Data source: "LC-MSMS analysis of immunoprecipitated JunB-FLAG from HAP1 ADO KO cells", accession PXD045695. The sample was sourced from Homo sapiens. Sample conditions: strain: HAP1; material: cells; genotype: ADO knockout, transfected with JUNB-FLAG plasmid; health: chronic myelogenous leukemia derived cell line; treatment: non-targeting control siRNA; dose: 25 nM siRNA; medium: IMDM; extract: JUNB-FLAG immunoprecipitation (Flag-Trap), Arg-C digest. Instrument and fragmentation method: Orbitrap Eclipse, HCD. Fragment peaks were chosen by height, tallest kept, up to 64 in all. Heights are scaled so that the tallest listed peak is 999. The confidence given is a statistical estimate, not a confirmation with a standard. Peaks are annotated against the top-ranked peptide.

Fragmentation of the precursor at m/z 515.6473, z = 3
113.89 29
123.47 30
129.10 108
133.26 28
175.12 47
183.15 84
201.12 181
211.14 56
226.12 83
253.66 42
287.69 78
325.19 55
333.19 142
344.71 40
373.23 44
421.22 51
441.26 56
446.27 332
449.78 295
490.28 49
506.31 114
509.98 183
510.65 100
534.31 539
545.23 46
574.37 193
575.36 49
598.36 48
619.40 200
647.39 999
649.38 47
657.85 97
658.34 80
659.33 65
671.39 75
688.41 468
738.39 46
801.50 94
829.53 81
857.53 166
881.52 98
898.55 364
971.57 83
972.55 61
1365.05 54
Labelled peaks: 175.12 y1 +R, 333.19 y3 +SA, 446.27 y4 +I, 574.37 y5 +K, 287.69 y5++, 688.41 y6 +N, 344.71 y6++, 801.50 y7 +L, 898.55 y8 +P, 449.78 y8++, 421.22 b3 +RYT, 534.31 b4 +I, 647.39 b5 +I, 857.53 b7 +PL, 971.57 b8 +N, 671.39 y6-NH3, 881.52 y8-NH3, 441.26 y8-NH3++, 598.36 b10-NH3++, 506.31 a4, 619.40 a5, 829.53 a7, 509.98 parent-NH3+++, 183.15 internal IP-CO, 201.12 internal IS, 211.14 internal IP
Candidates:
1. RYTIIPLNKISAR - 0.99
Modifications: none; Matched intensity: 82%; Species: Homo sapiens